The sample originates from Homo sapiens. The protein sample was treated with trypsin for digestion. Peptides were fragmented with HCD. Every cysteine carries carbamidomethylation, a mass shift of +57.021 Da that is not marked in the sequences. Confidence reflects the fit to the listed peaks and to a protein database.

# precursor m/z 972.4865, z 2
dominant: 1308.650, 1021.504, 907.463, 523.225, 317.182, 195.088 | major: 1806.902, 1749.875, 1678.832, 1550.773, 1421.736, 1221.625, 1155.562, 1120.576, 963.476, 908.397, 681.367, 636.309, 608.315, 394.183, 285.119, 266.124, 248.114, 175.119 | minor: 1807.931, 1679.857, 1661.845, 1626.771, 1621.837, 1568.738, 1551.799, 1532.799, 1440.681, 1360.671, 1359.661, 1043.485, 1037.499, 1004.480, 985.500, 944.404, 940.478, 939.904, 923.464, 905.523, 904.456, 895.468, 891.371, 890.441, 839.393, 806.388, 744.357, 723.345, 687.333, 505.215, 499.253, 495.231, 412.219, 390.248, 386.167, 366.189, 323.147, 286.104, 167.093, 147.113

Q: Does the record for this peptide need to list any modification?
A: None.

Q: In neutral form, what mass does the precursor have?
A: Mass (neutral) 1942.958 Da, computed as (m/z − 1.00728) × 2.

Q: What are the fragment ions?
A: 175.119 is y1; 390.248 is y3; 681.367 is y5; 907.463 is y7; 1021.504 is y8; 1120.576 is y9; 1221.625 is y10; 1308.650 is y11; 1421.736 is y12; 1550.773 is y13; 1678.832 is y15; 1749.875 is y16; 1806.902 is y17; 195.088 is b2; 266.124 is b3; 323.147 is b4; 394.183 is b5; 523.225 is b6; 636.309 is b7; 723.345 is b8; 923.464 is b10; 1037.499 is b11; 890.441 is y7-NH3; 1004.480 is y8-NH3; 248.114 is b3-H2O; 505.215 is b6-H2O; 167.093 is a2; 366.189 is a5; 495.231 is a6; 608.315 is a7; 895.468 is a10; 963.476 is parent-H2O²⁺; 412.219 is TVNP internal

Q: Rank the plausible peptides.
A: HGAGAEISTVNPEQYSKR
ID confidence: high, 99%
Lower-ranked matches: nothing close